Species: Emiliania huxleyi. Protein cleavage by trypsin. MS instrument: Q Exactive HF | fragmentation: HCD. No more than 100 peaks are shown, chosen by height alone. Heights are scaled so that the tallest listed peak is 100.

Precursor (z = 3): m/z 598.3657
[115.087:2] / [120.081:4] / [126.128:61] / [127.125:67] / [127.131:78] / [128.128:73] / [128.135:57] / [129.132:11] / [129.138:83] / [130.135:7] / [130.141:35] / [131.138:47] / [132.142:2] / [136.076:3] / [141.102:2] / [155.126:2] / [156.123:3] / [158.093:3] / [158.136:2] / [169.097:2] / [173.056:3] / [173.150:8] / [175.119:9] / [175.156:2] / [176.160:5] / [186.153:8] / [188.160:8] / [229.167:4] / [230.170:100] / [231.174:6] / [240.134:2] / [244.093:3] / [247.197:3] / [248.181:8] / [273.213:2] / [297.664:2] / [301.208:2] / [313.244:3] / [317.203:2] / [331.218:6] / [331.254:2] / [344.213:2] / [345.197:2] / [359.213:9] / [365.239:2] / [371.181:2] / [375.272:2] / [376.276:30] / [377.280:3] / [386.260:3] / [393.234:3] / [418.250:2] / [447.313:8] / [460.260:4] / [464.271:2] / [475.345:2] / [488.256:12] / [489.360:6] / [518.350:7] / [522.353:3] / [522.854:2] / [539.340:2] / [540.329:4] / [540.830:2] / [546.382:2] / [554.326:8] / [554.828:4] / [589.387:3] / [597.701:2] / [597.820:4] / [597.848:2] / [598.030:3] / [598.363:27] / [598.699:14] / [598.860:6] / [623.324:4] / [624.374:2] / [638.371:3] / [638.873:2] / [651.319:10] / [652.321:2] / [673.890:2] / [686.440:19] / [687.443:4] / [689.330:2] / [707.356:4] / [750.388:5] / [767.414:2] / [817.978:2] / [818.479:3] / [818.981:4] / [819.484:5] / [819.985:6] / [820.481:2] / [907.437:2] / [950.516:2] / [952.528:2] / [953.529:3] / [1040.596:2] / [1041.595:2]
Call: (+229.16)-EEYVK(+229.16)PAAAK(+229.16)
Confidence in the match: secure, 99%
Chemical formula: C74[13C]12H140N15[15N]3O22 | Theoretical neutral mass: 1792.0703 Da | Explained intensity: 81% | Cleavages seen: 9 of 9 | Species: Emiliania huxleyi | Neutral mass: 1792.075 Da | Cleavage: one end was not made by the enzyme | Order taken from the database: none
Explained peaks: 126.128 reporter ion, 127.125 reporter ion, 127.131 reporter ion, 128.128 reporter ion, 128.135 reporter ion, 129.132 reporter ion, 129.138 reporter ion, 130.135 reporter ion, 130.141 reporter ion, 131.138 reporter ion, 132.142 reporter ion iso1, 136.076 Y immonium, 230.170 intact tag, 231.174 intact tag iso1, 240.134 PAA internal, 331.218 a1+, 359.213 b1+, 376.276 y1+, 377.280 y1+ iso1, 447.313 y2+, 460.260 a2+, 488.256 b2+, 518.350 y3+, 522.353 y6++, 522.854 y6++ iso1, 554.326 b5++, 554.828 b5++ iso1, 589.387 y4+, 598.363 precursor+++, 598.699 precursor+++ iso1, 623.324 a3+, 638.371 b7++, 638.873 b7++ iso1, 651.319 b3+, 652.321 b3+ iso1, 673.890 b8++, 686.440 y5+, 687.443 y5+ iso1, 750.388 b4+